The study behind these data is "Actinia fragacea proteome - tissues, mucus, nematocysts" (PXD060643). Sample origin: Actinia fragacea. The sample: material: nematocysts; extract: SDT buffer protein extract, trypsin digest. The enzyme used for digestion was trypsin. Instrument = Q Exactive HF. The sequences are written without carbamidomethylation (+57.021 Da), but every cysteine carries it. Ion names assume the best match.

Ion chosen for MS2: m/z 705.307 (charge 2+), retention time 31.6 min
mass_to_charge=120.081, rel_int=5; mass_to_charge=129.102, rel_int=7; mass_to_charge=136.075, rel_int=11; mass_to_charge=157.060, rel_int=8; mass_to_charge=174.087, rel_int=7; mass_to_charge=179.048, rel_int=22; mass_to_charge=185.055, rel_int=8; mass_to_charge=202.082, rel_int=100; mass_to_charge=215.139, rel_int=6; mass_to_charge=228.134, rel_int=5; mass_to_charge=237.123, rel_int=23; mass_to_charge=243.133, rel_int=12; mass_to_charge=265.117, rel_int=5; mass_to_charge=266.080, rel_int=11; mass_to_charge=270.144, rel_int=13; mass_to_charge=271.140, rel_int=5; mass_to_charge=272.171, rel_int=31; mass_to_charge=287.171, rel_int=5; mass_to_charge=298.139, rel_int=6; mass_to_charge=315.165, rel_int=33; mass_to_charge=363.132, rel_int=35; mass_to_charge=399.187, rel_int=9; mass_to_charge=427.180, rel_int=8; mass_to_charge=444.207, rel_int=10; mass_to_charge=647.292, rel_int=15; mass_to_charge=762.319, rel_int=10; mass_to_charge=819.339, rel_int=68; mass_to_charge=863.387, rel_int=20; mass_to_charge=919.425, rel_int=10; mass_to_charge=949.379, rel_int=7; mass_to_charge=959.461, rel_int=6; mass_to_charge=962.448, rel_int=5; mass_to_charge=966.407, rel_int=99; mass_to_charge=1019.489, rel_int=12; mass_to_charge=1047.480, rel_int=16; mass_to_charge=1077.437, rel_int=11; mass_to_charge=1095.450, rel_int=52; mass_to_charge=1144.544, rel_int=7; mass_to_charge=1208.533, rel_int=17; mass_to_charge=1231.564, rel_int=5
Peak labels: y1 +C (179.048), y2 +S (266.080), y3 +P (363.132), y5 +RQ (647.292), y6 +D (762.319), y7 +G (819.339), y8 +F (966.407), y9 +E (1095.450), y10 +L (1208.533), b2 +SN (202.082), b3 +L (315.165), b4 +E (444.207), b8 (919.425), b9 +Q (1047.480), b10 +P (1144.544), b11 +S (1231.564), y8-NH3 (949.379), y9-H2O (1077.437), b2-NH3 (185.055), b3-NH3 (298.139), b4-NH3 (427.180), a2 (174.087), a3 (287.171), a9 (1019.489), int LE-CO (215.139), int NL (228.134), int LE (243.133), immonium F (120.081)
Top hit: SNLEFGDRQPSC
ID confidence: 99%
Not ruled out: n/a
Molecular formula: C57H88N18O22S; Monoisotopic mass: 1408.6041 Da; Explained intensity: 81%; Cleavages seen: 10 of 11; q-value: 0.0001; Protein match: Uncharacterized protein LOC116306956 (LOC116306956, A0A6P8J6W2)